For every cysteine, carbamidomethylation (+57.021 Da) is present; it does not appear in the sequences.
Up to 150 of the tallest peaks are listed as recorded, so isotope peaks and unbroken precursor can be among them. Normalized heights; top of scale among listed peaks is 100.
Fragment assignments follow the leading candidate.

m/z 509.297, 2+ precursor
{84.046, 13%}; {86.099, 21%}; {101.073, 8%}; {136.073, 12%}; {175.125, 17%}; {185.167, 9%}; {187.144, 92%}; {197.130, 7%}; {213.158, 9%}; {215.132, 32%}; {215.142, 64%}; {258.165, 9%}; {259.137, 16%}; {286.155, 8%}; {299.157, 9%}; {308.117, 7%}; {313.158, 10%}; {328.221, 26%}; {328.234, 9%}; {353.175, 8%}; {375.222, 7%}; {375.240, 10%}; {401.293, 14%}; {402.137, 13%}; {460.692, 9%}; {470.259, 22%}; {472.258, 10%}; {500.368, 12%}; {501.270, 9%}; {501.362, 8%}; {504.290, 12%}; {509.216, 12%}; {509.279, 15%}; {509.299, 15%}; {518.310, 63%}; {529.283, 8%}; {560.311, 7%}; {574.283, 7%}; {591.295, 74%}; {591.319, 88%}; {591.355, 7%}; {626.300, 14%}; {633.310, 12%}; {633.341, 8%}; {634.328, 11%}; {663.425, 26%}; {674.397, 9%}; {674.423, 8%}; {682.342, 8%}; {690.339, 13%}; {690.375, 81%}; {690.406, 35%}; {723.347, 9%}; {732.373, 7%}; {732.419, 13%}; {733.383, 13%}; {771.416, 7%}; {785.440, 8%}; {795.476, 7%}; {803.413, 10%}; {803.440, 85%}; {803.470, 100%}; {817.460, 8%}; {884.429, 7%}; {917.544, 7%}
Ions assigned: 375.240 -> y3, 504.290 -> y4, 591.319 -> y5, 690.375 -> y6, 803.470 -> y7, 215.142 -> b2, 328.221 -> b3, 259.137 -> y2-NH3, 574.283 -> y5-NH3, 197.130 -> b2-H2O, 187.144 -> a2, 84.046 -> imm. E-H2O, 86.099 -> imm. L/I
Matches:
* TLLVSEVTR, secure
Modifications: none
Backbone bonds with an ion: 5 of 8
Protein match: SH3 domain-binding protein 4 (SH3BP4, Q9P0V3)
Location: 503-511
Precursor neutral mass: 1016.579 Da

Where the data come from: The sample is from Homo sapiens. Sample details: material: induced pluripotent stem cells; strain: 32R1-P32. For digestion, trypsin was used. Instrument of acquisition: TripleTOF 5600.